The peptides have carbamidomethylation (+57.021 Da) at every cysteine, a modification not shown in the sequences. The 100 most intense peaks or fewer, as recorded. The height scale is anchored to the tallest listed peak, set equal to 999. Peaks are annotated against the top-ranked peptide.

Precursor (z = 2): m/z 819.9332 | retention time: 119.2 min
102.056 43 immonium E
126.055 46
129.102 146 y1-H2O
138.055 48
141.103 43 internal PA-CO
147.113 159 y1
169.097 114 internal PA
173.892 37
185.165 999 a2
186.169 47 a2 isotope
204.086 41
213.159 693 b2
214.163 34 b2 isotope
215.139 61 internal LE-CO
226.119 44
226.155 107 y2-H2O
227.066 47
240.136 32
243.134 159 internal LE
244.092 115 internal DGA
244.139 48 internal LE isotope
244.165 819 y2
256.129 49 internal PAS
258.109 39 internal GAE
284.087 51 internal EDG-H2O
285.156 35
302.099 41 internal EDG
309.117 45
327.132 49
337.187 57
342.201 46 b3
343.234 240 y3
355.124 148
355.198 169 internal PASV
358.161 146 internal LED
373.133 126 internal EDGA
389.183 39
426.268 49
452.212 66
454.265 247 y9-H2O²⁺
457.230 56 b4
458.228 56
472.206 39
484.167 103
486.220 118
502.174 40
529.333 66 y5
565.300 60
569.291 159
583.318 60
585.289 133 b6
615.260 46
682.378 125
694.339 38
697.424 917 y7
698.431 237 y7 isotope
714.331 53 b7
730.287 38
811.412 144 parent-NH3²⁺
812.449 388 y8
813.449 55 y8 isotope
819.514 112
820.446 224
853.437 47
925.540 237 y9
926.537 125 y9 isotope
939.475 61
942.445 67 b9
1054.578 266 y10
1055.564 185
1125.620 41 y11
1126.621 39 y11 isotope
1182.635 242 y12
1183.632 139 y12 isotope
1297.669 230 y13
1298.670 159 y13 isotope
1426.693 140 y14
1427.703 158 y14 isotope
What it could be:
1) VLEDGAELDPASVVPK - 0.99
Monoisotopic mass: 1637.8512 Da
Explained intensity: 79%
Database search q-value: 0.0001
Measured neutral mass: 1637.852 Da

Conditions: Enzyme used for proteolysis: trypsin. Instrument: Q Exactive.